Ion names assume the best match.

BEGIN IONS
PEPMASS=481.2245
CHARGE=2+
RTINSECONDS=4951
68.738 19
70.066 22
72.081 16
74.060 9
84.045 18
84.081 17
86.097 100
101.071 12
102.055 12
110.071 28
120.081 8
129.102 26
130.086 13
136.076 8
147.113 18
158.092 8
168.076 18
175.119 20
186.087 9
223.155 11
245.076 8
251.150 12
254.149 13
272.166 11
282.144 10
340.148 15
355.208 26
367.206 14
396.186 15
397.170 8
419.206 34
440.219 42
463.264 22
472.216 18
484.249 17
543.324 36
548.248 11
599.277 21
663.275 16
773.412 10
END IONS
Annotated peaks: y1 +R (175.12) | y3 +PM[Oxidation] (419.21) | y4 +E (548.25) | y5 +D (663.28) | b2 +QG (186.09) | y3-64 (355.21) | y4-64 (484.25) | y5-64 (599.28) | b2-18 (168.08) | b3-17 (282.14) | b4-18 (396.19) | b4-17 (397.17) | a1 (101.07) | a2 (158.09) | parent-18(2+) (472.22) | DE internal (245.08) | imm(P) (70.07) | imm(E-18) (84.05) | imm(L/I) (86.10) | imm(E) (102.06)
Likeliest peptide: QGIDEPM[Oxidation]R
Posterior probability: 99%
PTMs: oxidation on M7 | Molecular formula: C38H64N12O15S | Theoretical neutral mass: 960.4335 Da | Matched intensity: 54% | Bond coverage: 5 of 7 | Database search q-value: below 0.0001 | Organism: Danio rerio | Observed mass: 960.434 Da | Order not shown by the fragments: Q1-G2, P6-M7

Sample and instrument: Source organism: Danio rerio. Conditions of this sample: material: whole brain homogenate. Enzyme: trypsin. Instrument: Q Exactive.